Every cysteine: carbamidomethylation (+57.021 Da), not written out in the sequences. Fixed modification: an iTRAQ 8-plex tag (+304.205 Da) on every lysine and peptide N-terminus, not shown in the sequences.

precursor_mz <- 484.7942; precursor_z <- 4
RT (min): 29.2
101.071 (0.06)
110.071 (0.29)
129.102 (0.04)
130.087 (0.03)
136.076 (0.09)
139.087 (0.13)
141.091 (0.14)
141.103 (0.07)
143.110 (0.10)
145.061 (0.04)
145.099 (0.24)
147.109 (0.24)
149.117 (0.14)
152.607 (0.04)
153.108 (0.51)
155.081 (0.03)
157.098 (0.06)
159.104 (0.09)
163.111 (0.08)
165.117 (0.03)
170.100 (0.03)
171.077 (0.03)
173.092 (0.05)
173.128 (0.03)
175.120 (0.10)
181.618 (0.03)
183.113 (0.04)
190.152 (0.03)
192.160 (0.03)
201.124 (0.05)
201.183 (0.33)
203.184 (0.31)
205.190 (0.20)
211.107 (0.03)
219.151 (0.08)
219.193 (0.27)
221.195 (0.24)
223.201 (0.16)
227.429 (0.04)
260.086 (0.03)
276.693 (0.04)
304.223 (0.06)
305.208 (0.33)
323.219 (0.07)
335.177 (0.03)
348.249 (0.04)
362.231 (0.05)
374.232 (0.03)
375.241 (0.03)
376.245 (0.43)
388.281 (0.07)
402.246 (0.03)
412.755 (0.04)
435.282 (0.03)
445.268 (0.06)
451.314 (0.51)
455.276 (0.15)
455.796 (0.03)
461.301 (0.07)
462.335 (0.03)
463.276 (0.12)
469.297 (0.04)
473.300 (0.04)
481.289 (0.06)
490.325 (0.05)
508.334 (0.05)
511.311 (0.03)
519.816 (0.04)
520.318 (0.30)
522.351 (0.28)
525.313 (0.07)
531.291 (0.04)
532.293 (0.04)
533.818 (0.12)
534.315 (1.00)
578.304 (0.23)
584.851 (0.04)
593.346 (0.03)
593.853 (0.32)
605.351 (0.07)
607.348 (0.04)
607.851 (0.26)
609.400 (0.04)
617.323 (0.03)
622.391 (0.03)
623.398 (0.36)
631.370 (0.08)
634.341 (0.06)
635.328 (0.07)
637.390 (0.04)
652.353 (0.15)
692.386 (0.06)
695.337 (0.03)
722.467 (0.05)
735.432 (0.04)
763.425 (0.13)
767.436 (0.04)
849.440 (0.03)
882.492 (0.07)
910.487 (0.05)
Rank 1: ASN[+0.9840]GKFVTAK (confidence 99%)
Modifications: deamidation on N3 | Chemical formula: C66[13C]21H146N21[15N]3O24 | Theoretical neutral mass: 1935.1557 Da | Error: -4.1 ppm | Intensity explained: 36% | Bond coverage: 9 of 9 | Residues the ladder does not order: none
Fragment ions: 260.086 (SN[+0.9840]G internal); 305.208 (cleaved tag); 348.249 (a1); 376.245 (b1); 435.282 (a2); 445.268 (b2-H2O); 451.314 (y1); 463.276 (b2); 522.351 (y2); 525.313 (b5-H2O(2+)); 534.315 (b5(2+)); 578.304 (b3); 605.351 (N[+0.9840]GK internal); 607.851 (b6(2+)); 623.398 (y3); 635.328 (b4); 637.390 (GKF internal); 692.386 (SN[+0.9840]GK internal); 722.467 (y4)

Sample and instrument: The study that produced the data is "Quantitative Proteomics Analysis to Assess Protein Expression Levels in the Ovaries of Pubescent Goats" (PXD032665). Source species: Capra hircus. Recorded for this sample: strain: Anhui white goat; material: ovary; itraq mix: prepubertal and pubertal ovaries. The enzyme used for digestion was trypsin. The spectra were recorded on Q Exactive HF.